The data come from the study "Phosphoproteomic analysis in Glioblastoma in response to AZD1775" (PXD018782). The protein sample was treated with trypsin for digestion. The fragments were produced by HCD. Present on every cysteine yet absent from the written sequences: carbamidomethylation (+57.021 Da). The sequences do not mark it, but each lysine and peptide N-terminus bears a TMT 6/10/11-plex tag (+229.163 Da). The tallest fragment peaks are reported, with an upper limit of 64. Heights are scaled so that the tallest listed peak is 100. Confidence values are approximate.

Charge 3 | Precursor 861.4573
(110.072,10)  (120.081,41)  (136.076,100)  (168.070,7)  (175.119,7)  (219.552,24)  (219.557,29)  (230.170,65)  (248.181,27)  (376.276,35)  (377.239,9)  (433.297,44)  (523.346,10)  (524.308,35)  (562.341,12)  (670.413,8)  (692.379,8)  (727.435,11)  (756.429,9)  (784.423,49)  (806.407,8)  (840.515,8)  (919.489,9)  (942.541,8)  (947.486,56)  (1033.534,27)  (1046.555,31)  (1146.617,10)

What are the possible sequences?
* FFPYYVYNIIGGLDEEGK: confident

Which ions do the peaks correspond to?
ion	m/z
imm Y	136.076
whole tag	230.170
b5	947.486
b4	784.423
y2	433.297
imm F	120.081
y1	376.276
b2	524.308
b6	1046.555
y8	1033.534
y3	562.341
y9	1146.617
b1	377.239
y6	919.489
a4	756.429
y5	806.407

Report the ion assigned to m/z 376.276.
The ion observed at m/z 376.276 is y1. It represents the last residue (K), charge 1+.

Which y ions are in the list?
y1, y2, y3, y5, y6, y8 and y9.

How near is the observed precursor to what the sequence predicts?
Taking 861.4576 as the calculated m/z, the error equals -0.4 ppm.